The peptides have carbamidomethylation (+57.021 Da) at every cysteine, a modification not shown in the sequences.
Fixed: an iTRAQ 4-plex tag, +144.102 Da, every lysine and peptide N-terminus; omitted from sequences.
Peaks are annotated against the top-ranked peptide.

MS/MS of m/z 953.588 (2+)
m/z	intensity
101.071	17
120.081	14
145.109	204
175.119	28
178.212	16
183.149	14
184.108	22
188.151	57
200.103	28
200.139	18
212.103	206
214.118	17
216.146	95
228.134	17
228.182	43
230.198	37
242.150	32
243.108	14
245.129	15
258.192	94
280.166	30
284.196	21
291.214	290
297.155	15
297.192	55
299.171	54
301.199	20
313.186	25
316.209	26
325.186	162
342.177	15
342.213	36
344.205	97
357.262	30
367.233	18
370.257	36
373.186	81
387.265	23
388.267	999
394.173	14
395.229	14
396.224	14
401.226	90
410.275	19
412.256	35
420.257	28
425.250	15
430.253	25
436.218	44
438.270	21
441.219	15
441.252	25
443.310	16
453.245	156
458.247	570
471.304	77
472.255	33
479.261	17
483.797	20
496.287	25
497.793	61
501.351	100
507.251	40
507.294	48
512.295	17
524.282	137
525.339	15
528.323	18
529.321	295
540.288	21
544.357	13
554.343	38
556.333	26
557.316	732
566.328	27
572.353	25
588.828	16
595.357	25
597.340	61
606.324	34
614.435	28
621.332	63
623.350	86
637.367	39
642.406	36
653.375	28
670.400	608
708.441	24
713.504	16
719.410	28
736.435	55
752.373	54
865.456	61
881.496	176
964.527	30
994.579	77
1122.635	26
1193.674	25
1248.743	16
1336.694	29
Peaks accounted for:
* 291.21 = y1 +K
* 388.27 = y2 +P
* 501.35 = y3 +L
* 614.44 = y4 +L
* 713.50 = y5 +V
* 216.15 = b1 +A
* 344.21 = b2 +Q
* 401.23 = b3 +G
* 458.25 = b4 +G
* 557.32 = b5 +V
* 670.40 = b6 +L
* 881.50 = b8 +PN
* 994.58 = b9 +I
* 1122.64 = b10 +Q
* 1193.67 = b11 +A
* 370.26 = y2-18
* 441.22 = b4-17
* 540.29 = b5-17
* 653.38 = b6-17
* 188.15 = a1
* 316.21 = a2
* 430.25 = a4
* 529.32 = a5
* 642.41 = a6
* 184.11 = int PN-28
* 200.10 = int QA
* 200.14 = int NI-28
* 212.10 = int PN
* 214.12 = int GGV
* 228.13 = int NI
* 242.15 = int IQ
* 243.11 = int QGG
* 284.20 = int AVL
* 299.17 = int QAV
* 313.19 = int IQA
* 325.19 = int LPN
* 342.18 = int QGGV
* 367.23 = int GVLP
* 412.26 = int IQAV
* 438.27 = int LPNI
* 453.25 = int PNIQ
* 524.28 = int PNIQA
* 623.35 = int PNIQAV
* 101.07 = imm Q
* 145.11 = whole tag
Likeliest peptide: AQGGVLPNIQAVLLPK, probability 99%
Modifications: only the fixed ones; Formula: C82[13C]6H152N22[15N]2O22; Monoisotopic mass: 1905.1655 Da; Precursor neutral mass: 1905.161 Da; Peptide ends: one end was not made by the enzyme; Order taken from the database: P7-N8

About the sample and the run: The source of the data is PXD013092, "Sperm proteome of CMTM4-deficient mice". Material from Mus musculus was analysed. The sample: material: sperm; itraq mix: Cmtm4 knockout and wild type. Proteins were digested with trypsin. Tandem mass spectra were obtained on Q Exactive.